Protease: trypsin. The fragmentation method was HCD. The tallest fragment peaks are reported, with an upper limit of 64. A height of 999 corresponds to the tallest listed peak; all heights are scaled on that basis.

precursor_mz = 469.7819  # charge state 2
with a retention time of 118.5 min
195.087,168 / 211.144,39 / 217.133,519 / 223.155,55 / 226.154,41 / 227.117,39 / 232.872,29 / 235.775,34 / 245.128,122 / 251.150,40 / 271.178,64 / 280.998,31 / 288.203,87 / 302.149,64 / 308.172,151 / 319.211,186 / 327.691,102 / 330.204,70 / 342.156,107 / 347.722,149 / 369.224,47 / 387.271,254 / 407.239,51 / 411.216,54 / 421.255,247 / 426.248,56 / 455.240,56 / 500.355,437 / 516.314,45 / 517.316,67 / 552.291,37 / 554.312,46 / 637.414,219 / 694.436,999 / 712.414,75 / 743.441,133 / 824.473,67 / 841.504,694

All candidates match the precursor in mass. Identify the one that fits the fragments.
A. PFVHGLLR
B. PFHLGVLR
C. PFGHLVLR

The answer is C.

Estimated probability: 0.99
Fragment annotation:
  195.087 internal GH
  217.133 a2
  223.155 internal HL-CO
  227.117 b2-H2O
  245.128 b2
  251.150 internal HL
  271.178 y2-NH3
  288.203 y2
  302.149 b3
  308.172 internal GHL
  319.211 y5^2
  342.156 internal FGH
  347.722 y6^2
  387.271 y3
  407.239 internal GHLV
  421.255 y7^2
  455.240 internal FGHL
  500.355 y4
  552.291 b5
  637.414 y5
  694.436 y6
  824.473 y7-NH3
  841.504 y7